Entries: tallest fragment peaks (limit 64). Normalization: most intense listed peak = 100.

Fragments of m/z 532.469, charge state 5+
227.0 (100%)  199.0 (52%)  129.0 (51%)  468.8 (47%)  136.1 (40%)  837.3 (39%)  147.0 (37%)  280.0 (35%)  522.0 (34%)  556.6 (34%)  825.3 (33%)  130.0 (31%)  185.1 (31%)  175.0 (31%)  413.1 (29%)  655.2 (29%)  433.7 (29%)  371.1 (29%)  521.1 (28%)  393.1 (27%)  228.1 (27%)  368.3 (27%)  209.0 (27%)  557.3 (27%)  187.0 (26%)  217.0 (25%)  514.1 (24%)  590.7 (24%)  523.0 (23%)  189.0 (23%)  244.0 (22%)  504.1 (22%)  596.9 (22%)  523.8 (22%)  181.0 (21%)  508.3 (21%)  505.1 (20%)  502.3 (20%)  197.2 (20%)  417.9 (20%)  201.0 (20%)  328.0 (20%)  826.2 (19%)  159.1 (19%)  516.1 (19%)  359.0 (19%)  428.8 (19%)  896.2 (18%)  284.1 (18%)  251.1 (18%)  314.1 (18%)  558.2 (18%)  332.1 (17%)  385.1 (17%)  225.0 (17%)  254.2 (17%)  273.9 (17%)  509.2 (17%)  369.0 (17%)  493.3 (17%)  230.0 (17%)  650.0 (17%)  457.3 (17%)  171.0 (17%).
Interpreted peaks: y1 +K 147.0; y2 +H 284.1; y3 +S 371.1; y4 +H 508.3; y5 +F 655.2; y5^2 328.0; y7 +GL 825.3; y7^2 413.1; y10^2 +ASE 556.6; b2 +EP 227.0; y1-H2O 129.0; b2-H2O 209.0; a2 199.0; imm Y 136.1; y7 iso1 826.2
Best hit: EPVLTSEDYGKDLVASEGLFHSHK - 99%
Modified residues: none
Formula: C118H180N30O40
Monoisotopic mass: 2657.2973 Da
Cleavages seen: 8 of 23
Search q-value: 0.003
Protein match: Spectrin alpha chain, erythrocytic 1 (SPTA1, P02549)
Organism: Homo sapiens
Neutral mass: 2657.309 Da
Residues the ladder does not order: E1-P2, V3-V14, A15-E17, G18-L19

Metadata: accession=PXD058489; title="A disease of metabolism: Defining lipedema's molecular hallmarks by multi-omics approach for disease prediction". The sample comes from Homo sapiens. Sample conditions: run type: fraction series; material: subcutaneous adipose tissue; fraction: gel slice 1. Digested with trypsin. The experiment used Orbitrap Fusion Lumos as its mass spectrometer. Low-resolution MS/MS; allow 0.5 m/z on fragment masses.